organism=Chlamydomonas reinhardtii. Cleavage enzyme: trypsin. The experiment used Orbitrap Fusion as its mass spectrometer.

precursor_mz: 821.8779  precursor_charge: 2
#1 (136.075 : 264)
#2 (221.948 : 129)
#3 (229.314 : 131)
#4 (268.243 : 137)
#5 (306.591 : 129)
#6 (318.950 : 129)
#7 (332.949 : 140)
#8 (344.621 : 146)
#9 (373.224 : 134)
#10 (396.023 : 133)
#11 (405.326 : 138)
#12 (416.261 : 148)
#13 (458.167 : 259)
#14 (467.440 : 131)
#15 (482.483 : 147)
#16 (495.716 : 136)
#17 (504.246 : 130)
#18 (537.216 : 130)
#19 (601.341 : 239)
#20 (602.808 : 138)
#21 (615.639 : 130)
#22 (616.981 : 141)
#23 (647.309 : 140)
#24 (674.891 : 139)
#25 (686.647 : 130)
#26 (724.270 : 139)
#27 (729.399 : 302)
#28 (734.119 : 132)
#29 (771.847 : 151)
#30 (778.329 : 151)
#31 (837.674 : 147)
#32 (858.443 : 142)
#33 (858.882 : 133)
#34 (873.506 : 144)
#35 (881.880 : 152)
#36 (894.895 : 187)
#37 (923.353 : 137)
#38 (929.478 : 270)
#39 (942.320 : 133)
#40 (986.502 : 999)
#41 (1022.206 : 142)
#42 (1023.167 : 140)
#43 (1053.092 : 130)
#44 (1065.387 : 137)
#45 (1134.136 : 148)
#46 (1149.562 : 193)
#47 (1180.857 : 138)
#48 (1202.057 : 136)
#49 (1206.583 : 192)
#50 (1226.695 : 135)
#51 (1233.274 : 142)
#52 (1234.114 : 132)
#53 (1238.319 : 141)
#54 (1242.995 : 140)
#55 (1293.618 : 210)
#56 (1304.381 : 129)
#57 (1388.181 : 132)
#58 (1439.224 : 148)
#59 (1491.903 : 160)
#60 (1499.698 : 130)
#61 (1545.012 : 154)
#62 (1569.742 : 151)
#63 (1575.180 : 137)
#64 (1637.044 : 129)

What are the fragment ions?
136.075 imm Y | 416.261 y4 | 601.341 y6 | 647.309 y13++ | 729.399 y7 | 858.443 y8 | 929.478 y9 | 986.502 y10 | 1149.562 y11 | 1206.583 y12 | 1293.618 y13

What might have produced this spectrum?
EGYSGYGAEQGQGALR
Chance of being right: 0.99

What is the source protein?
Aminotransferase class I/classII large domain-containing protein (CHLRE_17g734200v5, A8IW39), residues 102 to 117.

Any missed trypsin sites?
Missed sites: 0.